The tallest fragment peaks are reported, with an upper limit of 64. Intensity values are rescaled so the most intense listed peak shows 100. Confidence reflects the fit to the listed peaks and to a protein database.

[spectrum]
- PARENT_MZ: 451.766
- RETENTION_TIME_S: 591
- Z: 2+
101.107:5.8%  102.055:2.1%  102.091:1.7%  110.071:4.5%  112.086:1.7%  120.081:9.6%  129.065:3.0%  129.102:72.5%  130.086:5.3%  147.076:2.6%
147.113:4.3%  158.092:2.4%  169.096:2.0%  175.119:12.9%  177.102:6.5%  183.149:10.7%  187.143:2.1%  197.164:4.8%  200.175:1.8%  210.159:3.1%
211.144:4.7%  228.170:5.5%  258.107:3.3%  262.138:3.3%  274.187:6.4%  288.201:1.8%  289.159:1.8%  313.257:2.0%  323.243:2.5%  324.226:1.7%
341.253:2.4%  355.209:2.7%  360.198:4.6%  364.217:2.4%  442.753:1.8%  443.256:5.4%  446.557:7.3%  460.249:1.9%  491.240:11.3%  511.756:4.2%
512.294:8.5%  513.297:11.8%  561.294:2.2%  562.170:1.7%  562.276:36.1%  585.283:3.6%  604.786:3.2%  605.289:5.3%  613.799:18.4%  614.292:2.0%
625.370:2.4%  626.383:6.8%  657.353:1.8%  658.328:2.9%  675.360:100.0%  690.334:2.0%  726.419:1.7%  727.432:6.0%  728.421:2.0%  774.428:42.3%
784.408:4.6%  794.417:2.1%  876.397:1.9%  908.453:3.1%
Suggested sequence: KVLAMANR
Match probability: 0.99
Modified residues: none | Chemical formula: C38H71N13O10S | Share of listed intensity explained: 49% | Backbone bonds with an ion: 7 of 7 | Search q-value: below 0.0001 | From protein: ATPase AAA-2 domain protein (Amuc_0059, B2ULB6) | Organism: Akkermansia muciniphila | Neutral mass: 901.517 Da
Fragment ions:
- a1, 101.107
- R-17 immonium, 112.086
- y1-17, 158.092
- y1, 175.119
- a2, 200.175
- b2-18, 210.159
- b2-17, 211.144
- b2, 228.170
- y2, 289.159
- a3, 313.257
- b3-18, 323.243
- b3-17, 324.226
- b3, 341.253
- y3, 360.198
- precursor-17^2+, 443.256
- y4, 491.240
- y5, 562.276
- y6-17, 658.328
- y6, 675.360
- y7, 774.428

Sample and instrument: The sample is from Akkermansia muciniphila ATCC BAA-835. Sample details: strain: MucT (ATCC BAA-835); material: cells; medium: basal medium; treatment: vehicle control; time: 21 h. The sample was digested using trypsin. The peptide ions were fragmented by HCD; the mass spectrometer was Orbitrap Exploris 480.